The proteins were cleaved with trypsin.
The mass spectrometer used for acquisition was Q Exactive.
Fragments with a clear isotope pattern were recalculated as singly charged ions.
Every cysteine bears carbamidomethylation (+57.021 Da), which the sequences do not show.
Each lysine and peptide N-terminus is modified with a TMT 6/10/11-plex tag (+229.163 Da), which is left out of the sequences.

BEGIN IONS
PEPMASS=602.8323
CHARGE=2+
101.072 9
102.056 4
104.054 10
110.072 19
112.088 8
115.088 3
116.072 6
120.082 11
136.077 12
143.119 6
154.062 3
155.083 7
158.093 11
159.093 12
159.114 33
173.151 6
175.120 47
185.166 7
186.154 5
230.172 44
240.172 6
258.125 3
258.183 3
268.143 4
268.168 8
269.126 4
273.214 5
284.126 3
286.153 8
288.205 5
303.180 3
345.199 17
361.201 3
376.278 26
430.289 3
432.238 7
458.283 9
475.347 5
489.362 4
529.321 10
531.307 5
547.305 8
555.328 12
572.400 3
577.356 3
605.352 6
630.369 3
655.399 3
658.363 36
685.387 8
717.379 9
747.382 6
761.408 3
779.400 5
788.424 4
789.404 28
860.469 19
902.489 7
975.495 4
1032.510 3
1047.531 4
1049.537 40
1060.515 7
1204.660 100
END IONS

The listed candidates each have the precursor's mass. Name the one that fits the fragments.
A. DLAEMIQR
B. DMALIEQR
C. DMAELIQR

A, namely DLAEMIQR.

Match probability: 99%
Fragment ions: 101.072 immonium Q, 102.056 immonium E, 104.054 immonium M, 112.088 immonium R-NH3, 158.093 y1-NH3, 175.120 y1, 230.172 whole tag, 286.153 y2-NH3, 303.180 y2, 345.199 b1, 430.289 a2, 458.283 b2, 529.321 b3, 547.305 y4, 630.369 a4, 658.363 b4, 747.382 y6, 761.408 a5, 789.404 b5, 860.469 y7, 902.489 b6, 1204.660 precursor